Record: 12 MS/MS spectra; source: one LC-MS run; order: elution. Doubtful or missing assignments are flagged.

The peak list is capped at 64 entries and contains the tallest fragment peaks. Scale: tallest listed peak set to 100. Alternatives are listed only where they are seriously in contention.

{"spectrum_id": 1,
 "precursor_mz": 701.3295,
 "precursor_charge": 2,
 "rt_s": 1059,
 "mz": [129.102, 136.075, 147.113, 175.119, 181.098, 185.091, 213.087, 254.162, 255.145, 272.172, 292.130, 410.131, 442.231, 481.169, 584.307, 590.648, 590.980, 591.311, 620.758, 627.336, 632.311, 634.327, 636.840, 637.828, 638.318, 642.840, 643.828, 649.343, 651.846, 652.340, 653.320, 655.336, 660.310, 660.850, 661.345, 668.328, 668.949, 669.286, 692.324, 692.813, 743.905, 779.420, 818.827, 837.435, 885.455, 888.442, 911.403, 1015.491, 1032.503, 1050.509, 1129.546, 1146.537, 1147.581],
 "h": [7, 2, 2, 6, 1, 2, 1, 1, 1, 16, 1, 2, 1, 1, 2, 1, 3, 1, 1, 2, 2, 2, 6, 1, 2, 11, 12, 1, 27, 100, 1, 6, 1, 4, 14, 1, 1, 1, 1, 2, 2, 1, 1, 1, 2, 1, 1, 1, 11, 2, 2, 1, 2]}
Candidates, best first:
#1 RMAGPAAPPGGS(ph)PR | 90%
Explained intensity: 55%
Observed mass: 1400.644 Da
Interpreted peaks: y_1 175.119; y_2-H2O 254.162; y_2-NH3 255.145; y_2 272.172; b_6 584.307; a_7 627.336; b_7-NH3 638.318; y_7-H3PO4 649.343; precursor-H3PO4++ 652.340; b_7 655.336; precursor-H2O++ 692.324; precursor-NH3++ 692.813; b_10-H2O 888.442; b_12-H3PO4 1032.503; b_13-H3PO4 1129.546; y_13-H3PO4 1147.581

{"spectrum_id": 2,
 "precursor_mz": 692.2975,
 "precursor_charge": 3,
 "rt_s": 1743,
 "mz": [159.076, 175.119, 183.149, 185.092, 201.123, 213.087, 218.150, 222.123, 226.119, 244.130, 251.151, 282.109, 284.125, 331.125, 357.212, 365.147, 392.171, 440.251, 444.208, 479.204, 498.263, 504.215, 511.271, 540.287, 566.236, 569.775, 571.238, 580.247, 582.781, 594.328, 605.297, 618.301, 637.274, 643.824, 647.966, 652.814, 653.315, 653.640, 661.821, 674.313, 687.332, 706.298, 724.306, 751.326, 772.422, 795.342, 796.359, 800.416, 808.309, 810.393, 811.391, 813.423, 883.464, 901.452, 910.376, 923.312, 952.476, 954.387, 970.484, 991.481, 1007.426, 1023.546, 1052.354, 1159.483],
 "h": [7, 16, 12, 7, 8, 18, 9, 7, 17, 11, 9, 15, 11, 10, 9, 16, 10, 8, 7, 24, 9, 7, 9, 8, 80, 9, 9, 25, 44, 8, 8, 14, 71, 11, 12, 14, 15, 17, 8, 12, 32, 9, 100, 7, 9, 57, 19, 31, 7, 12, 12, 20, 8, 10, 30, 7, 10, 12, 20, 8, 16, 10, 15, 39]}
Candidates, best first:
#1 KDLTGGDLTS(ph)PDASASSC(cam)GR | 90%
#2 KDLTGGDLT(ph)SPDASASSC(cam)GR | 5%
These differ only in where the modification sits.
Explained intensity: 55%
Observed mass: 2073.871 Da
Interpreted peaks (best match): TG internal 159.076; y_1 175.119; PD-CO internal 185.092; PD internal 213.087; b_2-H2O 226.119; b_2 244.130; PDA internal 284.125; TGGD internal 331.125; b_3 357.212; y_3 392.171; b_4-H2O 440.251; y_4 479.204; y_10++ 504.215; y_5 566.236; y_6 637.274; b_7 687.332; y_7-H2O 706.298; y_7 724.306; a_8 772.422; y_8 795.342; b_8 800.416; y_9 910.376; b_10-H3PO4 970.484; y_10 1007.426

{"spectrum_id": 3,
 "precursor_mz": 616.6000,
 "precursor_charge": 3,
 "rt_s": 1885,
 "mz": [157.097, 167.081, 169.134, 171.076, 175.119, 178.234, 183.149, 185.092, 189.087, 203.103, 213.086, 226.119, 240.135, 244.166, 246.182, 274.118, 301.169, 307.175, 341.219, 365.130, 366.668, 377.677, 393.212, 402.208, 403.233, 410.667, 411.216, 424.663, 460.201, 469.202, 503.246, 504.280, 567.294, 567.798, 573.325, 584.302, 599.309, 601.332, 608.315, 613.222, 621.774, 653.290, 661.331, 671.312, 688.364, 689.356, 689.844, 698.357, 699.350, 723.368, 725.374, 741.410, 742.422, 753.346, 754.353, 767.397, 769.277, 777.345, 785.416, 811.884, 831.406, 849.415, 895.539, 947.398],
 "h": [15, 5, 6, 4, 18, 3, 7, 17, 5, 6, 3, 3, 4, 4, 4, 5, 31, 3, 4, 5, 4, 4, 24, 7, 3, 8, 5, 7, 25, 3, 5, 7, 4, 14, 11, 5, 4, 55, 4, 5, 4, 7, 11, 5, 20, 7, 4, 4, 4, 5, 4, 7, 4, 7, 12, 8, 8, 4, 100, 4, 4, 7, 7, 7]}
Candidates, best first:
#1 TSS(ph)KESS(ph)PVPSPTLDR | 50%
#2 TSSKES(ph)S(ph)PVPSPTLDR | 15%
#3 TS(ph)SKESS(ph)PVPSPTLDR | 10%
#4 TSS(ph)KES(ph)SPVPSPTLDR | 10%
These differ only in where the modification sits.
Observed mass: 1846.778 Da
Interpreted peaks (best match): PS-CO internal 157.097; PS-H2O internal 167.081; b_2-H2O 171.076; y_1 175.119; PS internal 185.092; b_2 189.087; y_5++ 301.169; y_7++ 393.212; y_3 403.233; y_4 504.280; y_5-NH3 584.302; y_5 601.332; b_5 613.222; y_6 688.364; b_7-H3PO4 769.277; y_7 785.416

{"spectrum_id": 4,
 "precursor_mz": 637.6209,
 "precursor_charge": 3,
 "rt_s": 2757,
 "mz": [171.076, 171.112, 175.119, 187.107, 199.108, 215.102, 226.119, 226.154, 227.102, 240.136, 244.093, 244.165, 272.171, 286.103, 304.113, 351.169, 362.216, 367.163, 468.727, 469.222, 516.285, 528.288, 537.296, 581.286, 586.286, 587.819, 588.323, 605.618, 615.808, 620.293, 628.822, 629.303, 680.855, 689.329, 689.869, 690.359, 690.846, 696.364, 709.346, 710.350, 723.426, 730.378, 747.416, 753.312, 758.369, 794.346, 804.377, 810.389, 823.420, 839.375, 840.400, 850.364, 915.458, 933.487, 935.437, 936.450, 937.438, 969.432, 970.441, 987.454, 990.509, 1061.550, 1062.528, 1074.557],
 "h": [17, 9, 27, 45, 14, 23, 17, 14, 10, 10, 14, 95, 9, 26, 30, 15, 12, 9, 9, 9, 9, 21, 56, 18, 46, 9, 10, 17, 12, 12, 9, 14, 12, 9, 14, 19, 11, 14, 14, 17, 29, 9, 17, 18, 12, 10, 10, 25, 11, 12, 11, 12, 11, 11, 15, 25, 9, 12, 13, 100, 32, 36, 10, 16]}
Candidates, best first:
#1 STDMGFTPPSS(ph)PPTRPR | 85%
#2 STDMGFTPPS(ph)SPPTRPR | 15%
These differ only in where the modification sits.
Explained intensity: 24%
Observed mass: 1909.841 Da
Interpreted peaks (best match): b_2-H2O 171.076; y_1 175.119; y_2 272.171; b_3-H2O 286.103; b_3 304.113; y_6++ 362.216; y_10-H3PO4++ 537.296; y_10++ 586.286; y_11-H3PO4++ 587.819; y_11-H3PO4++ isotope 588.323; y_13-H3PO4++ 689.869; y_6 723.426; y_14++ 804.377

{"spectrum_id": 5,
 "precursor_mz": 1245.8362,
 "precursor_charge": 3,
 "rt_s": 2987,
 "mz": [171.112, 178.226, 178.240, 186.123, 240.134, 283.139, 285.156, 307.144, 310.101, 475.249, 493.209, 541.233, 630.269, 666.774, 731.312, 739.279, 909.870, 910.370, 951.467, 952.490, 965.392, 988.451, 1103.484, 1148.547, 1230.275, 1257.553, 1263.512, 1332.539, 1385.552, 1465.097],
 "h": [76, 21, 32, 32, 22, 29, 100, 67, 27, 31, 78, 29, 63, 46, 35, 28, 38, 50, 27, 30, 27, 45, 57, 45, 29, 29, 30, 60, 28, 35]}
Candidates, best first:
#1 AVNVS(ph)EESEWTENSFQGGQEDGGDDKETHGEC(cam)K | 35%
#2 AVNVSEES(ph)EWTENSFQGGQEDGGDDKETHGEC(cam)K | 20%
#3 AVNVSEESEWTENS(ph)FQGGQEDGGDDKETHGEC(cam)K | 20%
#4 AVNVSEESEWT(ph)ENSFQGGQEDGGDDKETHGEC(cam)K | 10%
These differ only in where the modification sits.
Observed mass: 3734.487 Da
Interpreted peaks (best match): b_2 171.112; b_3 285.156; y_2 307.144; y_4 493.209; y_5 630.269; y_12++ 666.774; y_6 731.312; y_17++ 909.870; y_17++ isotope 910.370; y_18-NH3++ 965.392; y_8 988.451; y_9 1103.484; y_12 1332.539

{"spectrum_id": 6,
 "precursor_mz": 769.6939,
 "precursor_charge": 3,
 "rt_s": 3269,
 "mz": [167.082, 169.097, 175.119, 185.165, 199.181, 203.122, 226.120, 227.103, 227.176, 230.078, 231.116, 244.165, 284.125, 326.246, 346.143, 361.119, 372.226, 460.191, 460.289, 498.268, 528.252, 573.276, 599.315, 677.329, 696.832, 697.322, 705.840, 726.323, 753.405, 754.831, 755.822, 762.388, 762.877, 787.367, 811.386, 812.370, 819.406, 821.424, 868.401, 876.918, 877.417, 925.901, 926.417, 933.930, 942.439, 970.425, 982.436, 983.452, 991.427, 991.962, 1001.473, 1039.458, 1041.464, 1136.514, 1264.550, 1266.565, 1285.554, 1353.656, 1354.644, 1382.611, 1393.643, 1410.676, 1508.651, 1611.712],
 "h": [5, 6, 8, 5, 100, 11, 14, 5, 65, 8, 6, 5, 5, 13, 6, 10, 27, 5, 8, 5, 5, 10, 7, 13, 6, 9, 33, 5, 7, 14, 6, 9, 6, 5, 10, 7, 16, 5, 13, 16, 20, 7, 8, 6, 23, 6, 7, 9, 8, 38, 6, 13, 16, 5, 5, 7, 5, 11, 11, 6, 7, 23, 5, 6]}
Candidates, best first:
#1 LIVMDNLGPEQERDTGS(ph)PQK | 95%
Explained intensity: 72%
Observed mass: 2306.060 Da
Interpreted peaks: a_2 199.181; VM-CO internal 203.122; PQ internal 226.120; PE internal 227.103; b_2 227.176; DN internal 230.078; VM internal 231.116; GPE internal 284.125; b_3 326.246; VMD internal 346.143; MDN internal 361.119; y_3 372.226; VMDN internal 460.191; y_5-H3PO4 498.268; y_6-H3PO4 599.315; y_12-H3PO4++ 677.329; y_13-H3PO4++ 705.840; y_12++ 726.323; y_13++ 754.831; y_14-H3PO4++ 762.388; y_14++ 811.386; y_15-H3PO4++ 819.406; y_15++ 868.401; y_16-H3PO4++ 876.918; y_16-H3PO4++ isotope 877.417; y_16++ 925.901; y_17-H3PO4++ 942.439; y_17-H2O++ 982.436; y_17++ 991.427; y_18-H3PO4++ 991.962; y_12-H3PO4 1353.656; y_13-H3PO4 1410.676; y_13 1508.651

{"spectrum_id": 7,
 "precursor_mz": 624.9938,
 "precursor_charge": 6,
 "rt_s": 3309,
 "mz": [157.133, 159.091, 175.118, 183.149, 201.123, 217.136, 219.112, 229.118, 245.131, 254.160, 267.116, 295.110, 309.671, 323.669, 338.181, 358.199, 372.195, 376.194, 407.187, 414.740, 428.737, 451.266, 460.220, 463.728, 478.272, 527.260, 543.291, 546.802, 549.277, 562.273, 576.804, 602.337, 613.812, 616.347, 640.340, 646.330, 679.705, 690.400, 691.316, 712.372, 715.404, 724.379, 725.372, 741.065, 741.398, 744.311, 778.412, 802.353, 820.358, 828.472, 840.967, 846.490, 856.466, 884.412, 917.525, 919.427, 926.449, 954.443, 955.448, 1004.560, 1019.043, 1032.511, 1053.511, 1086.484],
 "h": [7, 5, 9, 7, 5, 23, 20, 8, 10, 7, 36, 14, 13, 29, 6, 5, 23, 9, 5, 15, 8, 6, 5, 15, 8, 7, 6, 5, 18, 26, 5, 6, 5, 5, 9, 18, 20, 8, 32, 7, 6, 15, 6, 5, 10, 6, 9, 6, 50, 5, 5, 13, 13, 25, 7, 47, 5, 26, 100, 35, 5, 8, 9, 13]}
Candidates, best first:
#1 IAKTPS(ph)PPEEPSPLPSPTASPNHTLAPASPAPVRPR | 25%
#2 IAKT(ph)PSPPEEPSPLPSPTASPNHTLAPASPAPVRPR | 15%
#3 IAKTPSPPEEPS(ph)PLPSPTASPNHTLAPASPAPVRPR | 5%
#4 IAKTPSPPEEPSPLPS(ph)PTASPNHTLAPASPAPVRPR | 5%
These differ only in where the modification sits.
Observed mass: 3743.919 Da
Interpreted peaks (best match): a_2 157.133; y_1 175.118; y_2-H2O 254.160; y_20+++ 679.705; y_22+++ 741.065; y_22+++ isotope 741.398; y_16++ 840.967; y_20++ 1019.043
Probably mixed in: MLSAGVTETVLK, 2+, precursor 624.85. Ions: b_2 245.131; b_5 460.220; y_6 690.400; y_8 846.490; y_9 917.525; y_10 1004.560

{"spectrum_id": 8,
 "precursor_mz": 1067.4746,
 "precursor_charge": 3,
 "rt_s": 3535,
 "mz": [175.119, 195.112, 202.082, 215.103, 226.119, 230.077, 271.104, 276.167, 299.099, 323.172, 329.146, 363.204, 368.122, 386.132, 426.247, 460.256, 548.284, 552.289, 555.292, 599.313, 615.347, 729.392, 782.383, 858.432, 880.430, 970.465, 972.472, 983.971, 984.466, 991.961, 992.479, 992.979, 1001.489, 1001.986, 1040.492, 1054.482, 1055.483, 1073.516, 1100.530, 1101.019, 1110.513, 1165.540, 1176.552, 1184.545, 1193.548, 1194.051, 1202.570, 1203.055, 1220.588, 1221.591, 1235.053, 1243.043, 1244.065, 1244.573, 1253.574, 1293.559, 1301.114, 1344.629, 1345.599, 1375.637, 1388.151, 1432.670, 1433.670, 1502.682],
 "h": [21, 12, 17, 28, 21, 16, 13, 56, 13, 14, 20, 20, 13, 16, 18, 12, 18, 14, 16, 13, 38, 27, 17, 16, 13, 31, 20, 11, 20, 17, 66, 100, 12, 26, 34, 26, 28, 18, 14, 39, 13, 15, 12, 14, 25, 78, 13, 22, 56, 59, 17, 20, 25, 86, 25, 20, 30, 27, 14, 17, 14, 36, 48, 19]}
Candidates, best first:
#1 VDNSSLTGESEPQTRS(ph)PDFTNENPLETR | 75%
#2 VDNSSLTGES(ph)EPQTRSPDFTNENPLETR | 15%
#3 VDNSSLTGESEPQT(ph)RSPDFTNENPLETR | 5%
These differ only in where the modification sits.
Observed mass: 3199.402 Da
Interpreted peaks (best match): y_1 175.119; b_2 215.103; y_2 276.167; b_3 329.146; y_5 615.347; y_6 729.392; y_7 858.432; y_8 972.472; y_17-H3PO4++ 992.479; y_17-H3PO4++ isotope 992.979; y_9 1073.516; y_19-H3PO4++ 1100.530; y_21-H3PO4++ 1193.548; y_10-H2O 1202.570; y_10 1220.588; y_10 isotope 1221.591; y_22-H3PO4++ 1244.065; y_12 1432.670; y_12 isotope 1433.670

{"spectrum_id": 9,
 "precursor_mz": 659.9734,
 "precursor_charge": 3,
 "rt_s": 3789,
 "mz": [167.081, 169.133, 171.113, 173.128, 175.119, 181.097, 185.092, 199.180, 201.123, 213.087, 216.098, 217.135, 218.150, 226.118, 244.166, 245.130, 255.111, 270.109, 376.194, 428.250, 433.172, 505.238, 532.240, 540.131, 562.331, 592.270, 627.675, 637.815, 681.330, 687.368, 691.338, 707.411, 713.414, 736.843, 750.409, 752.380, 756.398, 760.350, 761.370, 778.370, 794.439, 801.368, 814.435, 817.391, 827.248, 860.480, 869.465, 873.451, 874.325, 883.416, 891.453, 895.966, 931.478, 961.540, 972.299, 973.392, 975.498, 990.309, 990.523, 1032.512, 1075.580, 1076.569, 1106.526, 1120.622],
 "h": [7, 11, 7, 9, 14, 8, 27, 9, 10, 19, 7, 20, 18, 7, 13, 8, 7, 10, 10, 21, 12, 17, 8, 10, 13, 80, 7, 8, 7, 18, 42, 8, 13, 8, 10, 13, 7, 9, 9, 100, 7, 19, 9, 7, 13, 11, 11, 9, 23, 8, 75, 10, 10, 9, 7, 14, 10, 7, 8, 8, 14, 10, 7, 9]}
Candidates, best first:
#1 DPFQESGLHLS(ph)PTAAEAK | 90%
Explained intensity: 17%
Observed mass: 1976.898 Da
Interpreted peaks: a_2 185.092; y_2-NH3 201.123; b_2 213.087; y_2 218.150; y_12++ 637.815; y_13++ 681.330; y_7 687.368; y_14-H2O++ 736.843; y_8-H3PO4 756.398; y_15-NH3++ 801.368; y_9-H3PO4 869.465; y_16++ 883.416; b_10-H2O 1106.526

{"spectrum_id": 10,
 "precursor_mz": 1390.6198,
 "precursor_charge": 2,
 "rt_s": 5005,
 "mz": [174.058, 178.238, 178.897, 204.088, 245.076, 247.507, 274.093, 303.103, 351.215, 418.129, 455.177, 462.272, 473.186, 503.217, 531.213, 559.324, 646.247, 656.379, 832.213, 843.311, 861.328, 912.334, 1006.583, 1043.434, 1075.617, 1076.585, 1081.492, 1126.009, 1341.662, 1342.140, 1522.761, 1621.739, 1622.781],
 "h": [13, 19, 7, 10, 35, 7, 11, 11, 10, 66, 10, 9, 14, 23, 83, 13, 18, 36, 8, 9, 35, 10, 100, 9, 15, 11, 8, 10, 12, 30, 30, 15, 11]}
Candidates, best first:
#1 (ac)-MEDIDQSSLVSSSADS(ph)PPRPPPAFK | 85%
Explained intensity: 75%
Observed mass: 2779.225 Da
Interpreted peaks: b_1 174.058; ED internal 245.076; b_2 303.103; PPR internal 351.215; b_3 418.129; y_4 462.272; EDID internal 473.186; a_4 503.217; b_4 531.213; y_5 559.324; b_5 646.247; y_6 656.379; b_7-H2O 843.311; b_7 861.328; y_9 1006.583; b_9-H2O 1043.434; y_10-H3PO4 1075.617; y_15-H3PO4 1522.761

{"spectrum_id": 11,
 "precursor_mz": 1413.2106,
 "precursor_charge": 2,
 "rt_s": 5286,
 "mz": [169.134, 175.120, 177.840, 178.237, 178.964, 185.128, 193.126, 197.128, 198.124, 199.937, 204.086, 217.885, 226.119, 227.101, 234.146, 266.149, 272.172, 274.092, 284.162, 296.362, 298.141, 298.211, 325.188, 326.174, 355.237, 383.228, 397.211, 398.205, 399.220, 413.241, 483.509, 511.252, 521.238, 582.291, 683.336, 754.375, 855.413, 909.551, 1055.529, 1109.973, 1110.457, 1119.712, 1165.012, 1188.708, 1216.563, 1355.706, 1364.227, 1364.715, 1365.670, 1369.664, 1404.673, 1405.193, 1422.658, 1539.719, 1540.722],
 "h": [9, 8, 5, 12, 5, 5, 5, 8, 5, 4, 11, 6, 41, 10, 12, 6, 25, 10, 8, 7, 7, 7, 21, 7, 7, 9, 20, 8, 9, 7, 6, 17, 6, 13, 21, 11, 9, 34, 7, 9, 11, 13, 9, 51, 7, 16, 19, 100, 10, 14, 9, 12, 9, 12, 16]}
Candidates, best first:
#1 ALLDVLQRPLS(ph)PGNSESLTATANYSK | 98%
Explained intensity: 36%
Observed mass: 2824.407 Da
Interpreted peaks: b_2 185.128; y_2 234.146; b_3 298.211; y_3 397.211; b_4 413.241; y_4 511.252; y_5 582.291; y_6 683.336; y_7 754.375; y_8 855.413; b_8 909.551; y_10 1055.529; b_11-H3PO4 1188.708; precursor-H3PO4++ 1364.227; precursor-NH3++ 1404.673; y_15 1539.719; y_15 isotope 1540.722

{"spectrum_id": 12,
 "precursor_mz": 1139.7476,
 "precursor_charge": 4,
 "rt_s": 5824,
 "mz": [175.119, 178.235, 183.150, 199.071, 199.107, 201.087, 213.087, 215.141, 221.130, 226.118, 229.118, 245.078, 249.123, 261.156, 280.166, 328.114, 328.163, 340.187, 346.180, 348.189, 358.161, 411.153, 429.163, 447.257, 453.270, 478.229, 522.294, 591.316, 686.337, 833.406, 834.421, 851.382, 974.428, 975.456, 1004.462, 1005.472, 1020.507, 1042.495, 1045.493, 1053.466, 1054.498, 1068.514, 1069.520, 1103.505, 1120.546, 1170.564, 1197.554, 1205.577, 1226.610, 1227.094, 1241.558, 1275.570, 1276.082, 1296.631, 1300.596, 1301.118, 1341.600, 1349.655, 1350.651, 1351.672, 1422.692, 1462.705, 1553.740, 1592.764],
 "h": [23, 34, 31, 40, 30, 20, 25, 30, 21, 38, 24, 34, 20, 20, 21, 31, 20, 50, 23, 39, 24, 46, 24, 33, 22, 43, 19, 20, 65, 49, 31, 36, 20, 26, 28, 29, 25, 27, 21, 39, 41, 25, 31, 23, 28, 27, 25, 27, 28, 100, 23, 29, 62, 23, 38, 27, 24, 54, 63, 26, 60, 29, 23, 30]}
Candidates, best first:
#1 ESETFSDSS(ph)PIEIIDEFPTFVSAKDDS(ph)PKEYTDLEVSNK | 30%
#2 ES(ph)ETFSDSSPIEIIDEFPTFVSAKDDS(ph)PKEYTDLEVSNK | 15%
#3 ESETFSDS(ph)SPIEIIDEFPTFVSAKDDS(ph)PKEYTDLEVSNK | 5%
#4 ESETFS(ph)DSSPIEIIDEFPTFVSAKDDS(ph)PKEYTDLEVSNK | 5%
These differ only in where the modification sits.
Observed mass: 4554.961 Da
Interpreted peaks (best match): b_2-H2O 199.071; y_2 261.156; b_3-H2O 328.114; PIE internal 340.187; y_3 348.189; IDE internal 358.161; b_4-H2O 429.163; y_4 447.257; PIEI internal 453.270; y_16++ 974.428; y_18-H3PO4++ 1004.462; y_18++ 1053.466; y_9 1068.514; y_9 isotope 1069.520; y_10 1197.554; y_22-H3PO4++ 1226.610; y_22++ 1275.570; y_22++ isotope 1276.082; y_12 1422.692

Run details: Origin (species): Mus musculus. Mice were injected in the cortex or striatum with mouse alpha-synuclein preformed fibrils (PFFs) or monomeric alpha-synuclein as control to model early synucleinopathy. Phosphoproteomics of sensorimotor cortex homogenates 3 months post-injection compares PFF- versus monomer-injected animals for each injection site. The sample: strain: C57; material: sensorimotor cortex homogenate; treatment: monomeric alpha-synuclein (control); time: 3 months post-injection; extract: phosphopeptide enrichment (PolyMAC). Peptides were produced with trypsin as the protease. Recorded with HCD fragmentation (instrument: Orbitrap Fusion Lumos).